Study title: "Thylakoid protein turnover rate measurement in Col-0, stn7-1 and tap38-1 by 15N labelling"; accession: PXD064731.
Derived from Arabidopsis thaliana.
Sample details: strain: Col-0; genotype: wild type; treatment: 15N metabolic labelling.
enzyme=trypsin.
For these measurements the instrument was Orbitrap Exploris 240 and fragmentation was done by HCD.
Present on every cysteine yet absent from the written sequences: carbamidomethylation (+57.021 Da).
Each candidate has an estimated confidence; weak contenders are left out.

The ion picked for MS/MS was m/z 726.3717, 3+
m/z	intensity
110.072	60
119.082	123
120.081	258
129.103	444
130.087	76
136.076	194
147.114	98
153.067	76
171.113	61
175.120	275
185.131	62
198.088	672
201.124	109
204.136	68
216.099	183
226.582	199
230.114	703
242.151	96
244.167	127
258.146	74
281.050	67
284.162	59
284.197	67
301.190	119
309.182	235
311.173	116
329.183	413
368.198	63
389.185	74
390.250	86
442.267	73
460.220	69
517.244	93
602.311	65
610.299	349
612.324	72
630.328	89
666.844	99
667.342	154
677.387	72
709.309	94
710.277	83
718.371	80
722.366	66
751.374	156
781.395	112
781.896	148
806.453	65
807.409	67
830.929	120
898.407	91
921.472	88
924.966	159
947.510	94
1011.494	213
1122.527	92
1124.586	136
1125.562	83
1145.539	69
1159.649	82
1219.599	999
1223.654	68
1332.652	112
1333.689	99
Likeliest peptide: GSALGMVTQLPSNDETSVSKR (99%)
Modified residues: none; Theoretical neutral mass: 2176.0794 Da; Intensity explained: 60%; Bond coverage: 11 of 20
Matched peaks:
171.113	internal LG
175.120	y1
185.131	internal AL
198.088	b3-H2O
201.124	internal VT
216.099	b3
230.114	internal TQ
242.151	internal QL
301.190	a4
311.173	b4-H2O
329.183	b4
368.198	b5-H2O
389.185	internal GMVT
390.250	y3
442.267	internal VTQL
517.244	b6
610.299	y11++
666.844	y12++
667.342	y12++ isotope
677.387	y6
722.366	y13-NH3++
781.395	y14++
781.896	y14++ isotope
830.929	y15++
921.472	y8
924.966	y17++
1122.527	y10
1124.586	b12-H2O
1125.562	b12-NH3
1219.599	y11